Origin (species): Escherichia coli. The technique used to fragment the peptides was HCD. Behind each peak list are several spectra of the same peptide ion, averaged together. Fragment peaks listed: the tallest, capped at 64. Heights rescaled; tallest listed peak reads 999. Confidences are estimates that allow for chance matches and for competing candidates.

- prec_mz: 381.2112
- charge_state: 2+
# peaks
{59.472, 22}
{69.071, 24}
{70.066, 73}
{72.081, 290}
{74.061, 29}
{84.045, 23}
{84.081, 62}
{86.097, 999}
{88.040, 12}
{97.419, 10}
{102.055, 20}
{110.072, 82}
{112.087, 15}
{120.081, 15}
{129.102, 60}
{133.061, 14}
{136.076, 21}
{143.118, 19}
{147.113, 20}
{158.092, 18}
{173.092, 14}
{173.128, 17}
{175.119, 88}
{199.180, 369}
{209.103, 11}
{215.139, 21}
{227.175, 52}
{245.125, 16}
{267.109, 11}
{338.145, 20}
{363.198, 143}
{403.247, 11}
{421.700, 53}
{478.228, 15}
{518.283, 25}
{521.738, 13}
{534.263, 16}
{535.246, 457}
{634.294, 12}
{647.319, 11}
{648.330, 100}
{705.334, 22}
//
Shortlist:
1) IIGDTSR (0.99)
Elemental formula: C31H56N10O12
Share of listed intensity explained: 70%
Bond coverage: 5 of 6
From protein: Ditrans,polycis-undecaprenyl-diphosphate synthase ((2E,6E)-farnesyl-diphosphate specific) (ispU, P60472)
Protein positions: 109-115
Interpreted peaks: T immonium (74.061), L/I immonium (86.097), D immonium (88.040), R-NH3 immonium (112.087), y1-NH3 (158.092), y1 (175.119), a2 (199.180), b2 (227.175), y2-NH3 (245.125), y3 (363.198), y4 (478.228), y5 (535.246), y6 (648.330)